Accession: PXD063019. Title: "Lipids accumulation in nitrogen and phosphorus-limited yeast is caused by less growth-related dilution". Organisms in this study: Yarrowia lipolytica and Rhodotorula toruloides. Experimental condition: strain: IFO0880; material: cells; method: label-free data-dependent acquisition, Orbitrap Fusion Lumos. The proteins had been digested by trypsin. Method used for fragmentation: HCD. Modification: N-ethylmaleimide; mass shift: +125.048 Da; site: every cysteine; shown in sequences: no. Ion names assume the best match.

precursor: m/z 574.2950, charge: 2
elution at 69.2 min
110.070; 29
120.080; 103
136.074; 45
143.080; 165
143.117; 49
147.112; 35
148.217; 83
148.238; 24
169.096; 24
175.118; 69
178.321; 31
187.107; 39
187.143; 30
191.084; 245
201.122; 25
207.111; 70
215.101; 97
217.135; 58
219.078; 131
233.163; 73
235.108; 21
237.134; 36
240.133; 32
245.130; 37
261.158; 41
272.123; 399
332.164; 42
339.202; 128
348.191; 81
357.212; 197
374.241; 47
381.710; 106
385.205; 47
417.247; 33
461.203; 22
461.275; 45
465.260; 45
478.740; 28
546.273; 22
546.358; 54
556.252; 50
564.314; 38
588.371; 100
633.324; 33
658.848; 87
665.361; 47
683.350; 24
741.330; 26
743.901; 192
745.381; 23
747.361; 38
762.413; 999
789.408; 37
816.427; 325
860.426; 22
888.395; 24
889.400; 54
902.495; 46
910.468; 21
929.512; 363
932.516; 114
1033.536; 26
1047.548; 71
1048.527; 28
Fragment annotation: 147.112 [y1 +K], 374.241 [y4 +GGL], 588.371 [y6 +TL], 816.427 [y7 +C], 929.512 [y8 +L], 465.260 [y8²⁺], 219.078 [b2 +SM], 332.164 [b3 +L], 888.395 [b8], 357.212 [y4-NH3], 191.084 [a2]
Call: SMLCTLGGLK, probability 0.99
Modified residues: only the fixed ones
Chemical formula: C49H86N12O15S2
Share of listed intensity explained: 27%
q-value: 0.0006
Probably co-isolated: VDGLPTFLER [z=2] - 175.118 [y1], 215.101 [b2], 272.123 [b3], 385.205 [b4], 417.247 [y3], 564.314 [y4], 665.361 [y5], 762.413 [y6], 932.516 [y8], 1047.548 [y9]